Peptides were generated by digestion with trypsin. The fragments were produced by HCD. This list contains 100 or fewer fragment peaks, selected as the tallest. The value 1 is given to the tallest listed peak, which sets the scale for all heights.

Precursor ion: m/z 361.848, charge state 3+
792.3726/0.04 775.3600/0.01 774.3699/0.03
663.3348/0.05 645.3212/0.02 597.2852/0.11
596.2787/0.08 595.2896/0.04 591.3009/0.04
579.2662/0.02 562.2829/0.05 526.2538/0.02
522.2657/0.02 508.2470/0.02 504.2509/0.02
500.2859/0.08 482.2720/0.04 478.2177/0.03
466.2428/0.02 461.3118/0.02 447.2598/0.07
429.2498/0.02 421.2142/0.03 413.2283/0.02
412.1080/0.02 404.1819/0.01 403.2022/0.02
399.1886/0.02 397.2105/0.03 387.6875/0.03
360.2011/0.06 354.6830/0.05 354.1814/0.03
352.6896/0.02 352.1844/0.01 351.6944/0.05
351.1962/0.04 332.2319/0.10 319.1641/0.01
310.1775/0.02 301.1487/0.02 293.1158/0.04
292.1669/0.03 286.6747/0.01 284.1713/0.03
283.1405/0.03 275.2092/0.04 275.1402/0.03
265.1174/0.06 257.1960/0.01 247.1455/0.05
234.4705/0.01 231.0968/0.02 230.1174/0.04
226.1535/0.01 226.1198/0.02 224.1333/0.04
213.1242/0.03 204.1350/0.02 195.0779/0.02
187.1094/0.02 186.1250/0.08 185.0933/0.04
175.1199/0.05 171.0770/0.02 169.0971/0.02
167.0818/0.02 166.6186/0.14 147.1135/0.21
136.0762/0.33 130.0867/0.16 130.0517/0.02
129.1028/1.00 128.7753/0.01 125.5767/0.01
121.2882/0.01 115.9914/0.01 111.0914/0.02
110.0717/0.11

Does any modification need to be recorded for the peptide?
The answer is no.

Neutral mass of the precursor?
Evaluating 3 × (m/z − 1.00728) gives 1082.522 Da.

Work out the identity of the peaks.
129.1028 is y1-H2O, 136.0762 is imm Y, 147.1135 is y1, 130.0867 is y1-NH3, 166.6186 is y3²⁺, 332.2319 is y3, 447.2598 is y4, 663.3348 is y6, 562.2829 is y5, 275.2092 is y2, 224.1333 is y4²⁺, 792.3726 is y7, 387.6875 is y7-H2O²⁺, 275.1402 is b2-NH3, 292.1669 is b2, 421.2142 is b3, 478.2177 is y8²⁺, 774.3699 is y7-H2O, 403.2022 is b3-H2O, 504.2509 is b4-H2O, 645.3212 is y6-H2O, 429.2498 is y4-H2O, 522.2657 is b4, 404.1819 is b3-NH3, 775.3600 is y7-NH3

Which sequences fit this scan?
  KYETDDGKK | confident

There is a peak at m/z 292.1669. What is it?
The identity of the m/z 292.1669 peak is b2: the first 2 residues (KY), charge 1+.